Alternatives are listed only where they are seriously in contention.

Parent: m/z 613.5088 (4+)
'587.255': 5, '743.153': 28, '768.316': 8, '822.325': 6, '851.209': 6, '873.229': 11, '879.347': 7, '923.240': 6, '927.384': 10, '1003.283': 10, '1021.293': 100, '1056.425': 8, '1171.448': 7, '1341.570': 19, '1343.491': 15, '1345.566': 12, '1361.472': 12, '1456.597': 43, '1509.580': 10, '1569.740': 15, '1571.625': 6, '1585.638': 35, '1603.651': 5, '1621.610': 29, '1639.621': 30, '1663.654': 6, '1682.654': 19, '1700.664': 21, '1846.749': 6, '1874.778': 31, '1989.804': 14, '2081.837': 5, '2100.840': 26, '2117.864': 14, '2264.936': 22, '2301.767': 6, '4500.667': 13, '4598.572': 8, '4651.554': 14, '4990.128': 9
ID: WFQN(deam)DREEYEREAYDEDR
Probability correct: 75%
Alternatives: WFQNDREEYEREAYDEDR with an M+1 precursor (5%)
Neutral mass: 2450.006 Da
Matched peaks, assuming the first:
* 587.255 = y13+++
* 768.316 = y6+
* 879.347 = y7-H2O+
* 1345.566 = y10+
* 1456.597 = y11-H2O+
* 1585.638 = y12-H2O+
* 1603.651 = y12+
* 1874.778 = y14+
* 1989.804 = y15+
* 2100.840 = y16-NH3+
* 2117.864 = y16+
* 2264.936 = y17+

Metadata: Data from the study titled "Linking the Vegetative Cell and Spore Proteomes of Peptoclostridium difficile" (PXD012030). The sample comes from Clostridioides difficile 630. Sample details: strain: 630; method: 15N metabolic labelling; ZIC-HILIC fractionation; nanoLC FT-ICR MS/MS. The digestion used trypsin.